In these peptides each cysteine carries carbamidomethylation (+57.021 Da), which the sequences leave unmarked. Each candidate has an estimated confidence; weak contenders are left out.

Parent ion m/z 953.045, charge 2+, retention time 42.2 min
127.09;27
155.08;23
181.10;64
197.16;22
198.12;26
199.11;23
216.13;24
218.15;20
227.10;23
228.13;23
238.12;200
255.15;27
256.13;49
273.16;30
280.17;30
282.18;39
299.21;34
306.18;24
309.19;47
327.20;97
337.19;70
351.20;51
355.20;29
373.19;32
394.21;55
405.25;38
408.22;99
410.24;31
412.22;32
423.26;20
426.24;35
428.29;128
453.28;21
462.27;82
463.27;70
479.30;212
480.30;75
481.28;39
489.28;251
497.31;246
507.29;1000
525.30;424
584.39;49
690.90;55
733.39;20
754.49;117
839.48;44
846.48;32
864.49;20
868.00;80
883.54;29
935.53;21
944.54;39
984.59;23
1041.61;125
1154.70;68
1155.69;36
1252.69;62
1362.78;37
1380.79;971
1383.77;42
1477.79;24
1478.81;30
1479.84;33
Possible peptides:
1. GLGPTVPELGTEGLRPLAK, very strong
Formula: C85H145N23O26
Matched intensity: 72%
Protein's organism: Homo sapiens
Neutral mass: 1904.075 Da
Stretches of unproven order: G1-L2, P4-T5, P7-E8, G13-L14, P16-L17, A18-K19
Interpreted peaks: 218.15: y2 | 428.29: y4 | 584.39: y5 | 754.49: y7 | 883.54: y8 | 984.59: y9 | 1041.61: y10 | 1154.70: y11 | 1380.79: y13 | 690.90: y13^2+ | 1479.84: y14 | 839.48: y16^2+ | 868.00: y17^2+ | 228.13: b3 | 426.24: b5 | 525.30: b6 | 864.49: b9 | 1477.79: b15 | 1362.78: y13-H2O | 408.22: b5-H2O | 507.29: b6-H2O | 733.39: b8-H2O | 846.48: b9-H2O | 497.31: a6 | 944.54: precursor-NH3^2+ | 127.09: int GP-CO | 155.08: int GP | 181.10: int PT-H2O | 199.11: int PT | 227.10: int PE | 238.12: int GPT-H2O | 256.13: int GPT | 282.18: int PLA | 355.20: int GPTV

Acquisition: Species sampled: Homo sapiens. Fragmentation | HCD.